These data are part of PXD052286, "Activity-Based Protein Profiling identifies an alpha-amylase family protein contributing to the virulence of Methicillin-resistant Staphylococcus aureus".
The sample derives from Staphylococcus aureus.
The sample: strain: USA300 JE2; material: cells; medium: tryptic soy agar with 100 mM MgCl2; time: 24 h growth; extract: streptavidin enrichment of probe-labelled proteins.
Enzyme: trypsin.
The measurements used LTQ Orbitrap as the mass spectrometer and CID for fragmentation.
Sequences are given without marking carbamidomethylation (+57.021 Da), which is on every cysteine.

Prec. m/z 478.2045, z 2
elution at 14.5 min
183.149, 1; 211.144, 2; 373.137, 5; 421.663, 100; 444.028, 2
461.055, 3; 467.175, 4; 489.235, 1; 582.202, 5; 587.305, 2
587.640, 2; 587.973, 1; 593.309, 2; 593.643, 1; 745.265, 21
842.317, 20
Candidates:
#1 IPYDCCK, probability 0.99
Molecular formula: C40H62N10O13S2
Matched intensity: 93%
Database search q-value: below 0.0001
Protein: Formate acetyltransferase (pflB, Q99WZ7)
Organism: Staphylococcus aureus
Neutral mass: 954.394 Da
Stretches of unproven order: C5-K7
Peak assignments: a2 183.149, b2 211.144, y5++ 373.137, y6++ 421.663, y3 467.175, b4 489.235, y4 582.202, y5 745.265, y6 842.317